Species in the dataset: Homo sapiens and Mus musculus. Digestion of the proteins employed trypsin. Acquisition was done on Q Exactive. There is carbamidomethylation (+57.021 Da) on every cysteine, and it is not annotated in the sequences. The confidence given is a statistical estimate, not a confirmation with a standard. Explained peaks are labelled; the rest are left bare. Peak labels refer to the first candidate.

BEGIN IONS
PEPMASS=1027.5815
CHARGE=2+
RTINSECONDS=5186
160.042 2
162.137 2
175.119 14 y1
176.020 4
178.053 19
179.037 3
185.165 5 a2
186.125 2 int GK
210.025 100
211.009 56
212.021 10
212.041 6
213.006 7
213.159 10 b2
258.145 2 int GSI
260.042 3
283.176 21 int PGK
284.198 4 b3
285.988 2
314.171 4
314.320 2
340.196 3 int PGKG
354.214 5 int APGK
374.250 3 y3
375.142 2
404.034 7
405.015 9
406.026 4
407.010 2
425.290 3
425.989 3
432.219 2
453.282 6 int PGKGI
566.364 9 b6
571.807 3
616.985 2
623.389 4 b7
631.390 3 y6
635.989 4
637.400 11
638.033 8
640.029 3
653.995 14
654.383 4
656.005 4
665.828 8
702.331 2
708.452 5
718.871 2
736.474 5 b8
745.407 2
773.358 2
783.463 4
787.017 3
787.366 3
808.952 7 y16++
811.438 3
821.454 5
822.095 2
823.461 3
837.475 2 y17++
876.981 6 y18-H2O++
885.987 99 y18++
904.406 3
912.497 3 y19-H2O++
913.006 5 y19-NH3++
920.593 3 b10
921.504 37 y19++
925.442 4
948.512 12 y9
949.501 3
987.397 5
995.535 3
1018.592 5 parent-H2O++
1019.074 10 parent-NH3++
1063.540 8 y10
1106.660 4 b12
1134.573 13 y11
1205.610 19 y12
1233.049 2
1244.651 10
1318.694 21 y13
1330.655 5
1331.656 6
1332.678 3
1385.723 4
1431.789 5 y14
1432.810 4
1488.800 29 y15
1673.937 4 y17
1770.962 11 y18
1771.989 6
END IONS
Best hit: IVAPGKGILAADESTGSIAKR 99%
Modifications: none; Monoisotopic mass: 2053.1532 Da; Error: -2.3 ppm; Bond coverage: 14 of 20